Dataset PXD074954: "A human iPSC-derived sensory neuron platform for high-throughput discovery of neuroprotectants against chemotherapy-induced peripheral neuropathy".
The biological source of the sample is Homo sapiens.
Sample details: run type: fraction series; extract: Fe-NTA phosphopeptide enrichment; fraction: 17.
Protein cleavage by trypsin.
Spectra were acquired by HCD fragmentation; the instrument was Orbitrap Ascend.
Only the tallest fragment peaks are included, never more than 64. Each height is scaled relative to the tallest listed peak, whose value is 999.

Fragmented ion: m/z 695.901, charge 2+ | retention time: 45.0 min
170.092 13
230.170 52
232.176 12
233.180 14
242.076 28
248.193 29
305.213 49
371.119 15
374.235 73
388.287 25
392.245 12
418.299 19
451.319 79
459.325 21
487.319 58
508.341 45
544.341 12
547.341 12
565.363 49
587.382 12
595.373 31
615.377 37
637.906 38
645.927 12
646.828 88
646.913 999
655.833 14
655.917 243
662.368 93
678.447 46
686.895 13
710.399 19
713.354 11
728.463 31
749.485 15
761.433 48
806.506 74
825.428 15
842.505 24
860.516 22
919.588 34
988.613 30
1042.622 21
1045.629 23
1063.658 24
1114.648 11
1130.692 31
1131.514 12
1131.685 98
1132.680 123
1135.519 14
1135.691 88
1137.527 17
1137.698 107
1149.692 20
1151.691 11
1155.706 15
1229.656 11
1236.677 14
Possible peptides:
1. (+304.21)-S(+79.97)IGALNK(+304.21) (0.80)
2. (+304.21)-S(+79.97)LGAINK(+304.21) (0.20)
Mass alone cannot separate the I and L versions.
Observed mass: 1389.787 Da
Ions assigned, assuming the first: 451.319: y1, 565.363: y2, 678.447: y3, 749.485: y4, 806.506: y5, 919.588: y6, 713.354: b4, 487.319: b2-H3PO4, 544.341: b3-H3PO4, 615.377: b4-H3PO4, 728.463: b5-H3PO4, 842.505: b6-H3PO4, 646.913: prec-H3PO4++, 686.895: prec-H2O++, 305.213: whole tag